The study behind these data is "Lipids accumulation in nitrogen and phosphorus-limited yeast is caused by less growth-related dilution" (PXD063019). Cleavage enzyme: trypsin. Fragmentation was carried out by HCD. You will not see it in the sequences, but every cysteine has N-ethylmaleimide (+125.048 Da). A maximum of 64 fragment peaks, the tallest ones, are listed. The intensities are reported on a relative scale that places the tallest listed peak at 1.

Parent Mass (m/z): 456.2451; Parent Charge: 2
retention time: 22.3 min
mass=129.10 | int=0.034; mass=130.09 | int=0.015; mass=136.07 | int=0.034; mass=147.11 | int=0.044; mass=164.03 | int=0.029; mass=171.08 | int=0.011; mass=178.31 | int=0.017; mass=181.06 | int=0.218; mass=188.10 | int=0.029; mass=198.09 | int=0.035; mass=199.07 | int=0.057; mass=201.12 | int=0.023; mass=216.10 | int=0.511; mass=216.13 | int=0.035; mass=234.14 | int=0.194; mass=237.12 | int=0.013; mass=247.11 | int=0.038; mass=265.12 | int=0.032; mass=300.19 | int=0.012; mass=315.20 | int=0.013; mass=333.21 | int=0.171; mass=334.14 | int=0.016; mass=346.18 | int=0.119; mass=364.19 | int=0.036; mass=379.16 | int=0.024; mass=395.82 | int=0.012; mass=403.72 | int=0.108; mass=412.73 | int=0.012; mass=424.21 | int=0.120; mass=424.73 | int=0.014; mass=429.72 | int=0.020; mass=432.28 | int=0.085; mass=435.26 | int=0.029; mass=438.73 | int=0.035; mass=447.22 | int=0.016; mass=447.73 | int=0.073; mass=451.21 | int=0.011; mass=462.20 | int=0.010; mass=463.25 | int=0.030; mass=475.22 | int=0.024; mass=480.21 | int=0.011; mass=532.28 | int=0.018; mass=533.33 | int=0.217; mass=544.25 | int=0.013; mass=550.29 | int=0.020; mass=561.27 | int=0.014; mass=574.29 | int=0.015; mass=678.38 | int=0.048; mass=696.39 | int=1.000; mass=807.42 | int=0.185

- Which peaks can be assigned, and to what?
  y1 = 147.11; y2 = 234.14; y3 = 333.21; y4 = 432.28; y5 = 533.33; y6 = 696.39; y7^2 = 412.73; b2 = 216.10; b3 = 379.16; b4 = 480.21; y1-18 = 129.10; y1-17 = 130.09; y2-18 = 216.13; y3-18 = 315.20; y6-18 = 678.38; y7-17 = 807.42; y7-18^2 = 403.72; b2-18 = 198.09; b2-17 = 199.07; b4-18 = 462.20; b5-18 = 561.27; a2 = 188.10; prec-17^2 = 447.73; int TV = 201.12; int YT-28 = 237.12; int YT-18 = 247.11; int YT = 265.12; int TVV = 300.19; int YTV-18 = 346.18; int YTV = 364.19; int YTVV = 463.25; imm(Y) = 136.07

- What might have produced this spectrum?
  SQYTVVSK, probability 0.99

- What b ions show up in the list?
  b2, b3 and b4.

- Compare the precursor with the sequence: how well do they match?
  Error in ppm: -0.4 (calculated m/z 456.2453).